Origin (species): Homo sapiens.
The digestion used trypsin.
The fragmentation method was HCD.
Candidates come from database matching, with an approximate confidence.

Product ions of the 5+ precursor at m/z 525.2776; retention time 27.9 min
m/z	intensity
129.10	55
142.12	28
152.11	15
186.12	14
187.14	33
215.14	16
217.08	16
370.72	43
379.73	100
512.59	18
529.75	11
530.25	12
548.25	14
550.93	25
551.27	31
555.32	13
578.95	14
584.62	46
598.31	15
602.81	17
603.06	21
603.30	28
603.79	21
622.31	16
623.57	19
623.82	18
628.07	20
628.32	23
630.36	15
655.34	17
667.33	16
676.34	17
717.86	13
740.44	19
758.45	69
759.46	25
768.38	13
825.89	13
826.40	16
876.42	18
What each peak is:
758.45 y8
379.73 y8++
215.14 b2 +LT
622.31 b16+++
129.10 y1-H2O
186.12 y2-H2O
740.44 y8-H2O
370.72 y8-H2O++
187.14 a2
548.25 int(ERFD)
555.32 int(PSGKGK)
Peptide: LTDTTKFTGSHKERFDPSGKGKGK (0.60); else another sequence or form (0.40)